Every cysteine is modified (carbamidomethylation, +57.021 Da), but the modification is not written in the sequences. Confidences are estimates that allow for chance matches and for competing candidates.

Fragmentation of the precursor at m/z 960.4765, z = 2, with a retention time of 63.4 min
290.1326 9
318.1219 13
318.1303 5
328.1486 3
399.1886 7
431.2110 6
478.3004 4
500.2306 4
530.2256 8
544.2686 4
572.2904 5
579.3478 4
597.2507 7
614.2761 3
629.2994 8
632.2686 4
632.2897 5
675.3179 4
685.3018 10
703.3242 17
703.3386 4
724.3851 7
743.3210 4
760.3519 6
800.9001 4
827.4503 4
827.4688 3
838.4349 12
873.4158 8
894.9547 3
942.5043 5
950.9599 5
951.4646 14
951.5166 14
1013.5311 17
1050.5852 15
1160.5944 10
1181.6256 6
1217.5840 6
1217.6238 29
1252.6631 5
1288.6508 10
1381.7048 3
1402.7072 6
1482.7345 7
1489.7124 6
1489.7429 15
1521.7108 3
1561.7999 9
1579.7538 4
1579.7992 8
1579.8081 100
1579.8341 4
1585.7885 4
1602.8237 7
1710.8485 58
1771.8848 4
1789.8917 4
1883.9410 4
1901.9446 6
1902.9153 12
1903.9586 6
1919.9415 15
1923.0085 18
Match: MWISNAGFADTFTLFAK 99%
Observed mass: 1918.938 Da
Ion assignments:
  478.3004 y4
  579.3478 y5
  827.4688 y7
  942.5043 y8
  1013.5311 y9
  1160.5944 y10
  1217.6238 y11
  1288.6508 y12
  1402.7072 y13
  1489.7429 y14
  1602.8237 y15
  894.9547 y16++
  318.1303 b2
  431.2110 b3
  632.2897 b5
  703.3242 b6
  760.3519 b7
  572.2904 y10-NH3++
  1585.7885 y15-NH3
  1771.8848 y16-NH3
  500.2306 b4-H2O
  614.2761 b5-H2O
  685.3018 b6-H2O
  743.3210 b7-NH3
  290.1326 a2
  951.4646 precursor-H2O++
  1919.9415 precursor

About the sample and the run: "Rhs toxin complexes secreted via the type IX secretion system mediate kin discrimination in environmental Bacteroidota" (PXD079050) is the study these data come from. The biological material was derived from Chryseobacterium nematophagum. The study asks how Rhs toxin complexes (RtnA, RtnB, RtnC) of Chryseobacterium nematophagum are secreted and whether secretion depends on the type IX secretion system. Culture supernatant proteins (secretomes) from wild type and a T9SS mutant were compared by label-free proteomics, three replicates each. The sample: material: culture supernatant (secreted proteins); time: overnight culture; extract: TCA precipitation. Digested with trypsin. Mass spectrometer: timsTOF HT.